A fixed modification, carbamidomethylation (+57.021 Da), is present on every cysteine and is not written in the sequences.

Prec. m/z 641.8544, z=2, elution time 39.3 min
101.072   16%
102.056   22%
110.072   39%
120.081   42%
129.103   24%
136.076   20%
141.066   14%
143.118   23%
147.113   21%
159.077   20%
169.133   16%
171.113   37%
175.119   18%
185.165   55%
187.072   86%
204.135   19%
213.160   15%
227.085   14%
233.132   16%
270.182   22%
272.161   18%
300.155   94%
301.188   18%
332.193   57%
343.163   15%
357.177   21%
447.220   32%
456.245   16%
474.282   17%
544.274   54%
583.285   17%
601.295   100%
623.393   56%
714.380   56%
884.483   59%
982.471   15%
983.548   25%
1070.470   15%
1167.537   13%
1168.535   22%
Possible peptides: {"GEIVGLLGPN[+0.9840]GAGK": "99%"}
Chemical formula: C56H95N15O19 | Share of listed intensity explained: 68% | Cleavages seen: 11 of 13 | Observed mass: 1281.694 Da
Ions assigned: y7 601.295, b3 300.155, b2 187.072, y10 884.483, y4 332.193, y8 714.380, int(IV-CO) 185.165, y6 544.274, int(GL) 171.113, y5 447.220, y11 983.548, y1-H2O 129.103, int(GL-CO) 143.118, E immonium 102.056, int(IVG) 270.182, y1 147.113, a2 159.077, y2 204.135, a3 272.161, b5 456.245, int(IV) 213.160

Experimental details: Enzymatic digestion was performed using trypsin. Setup: Q Exactive HF, HCD.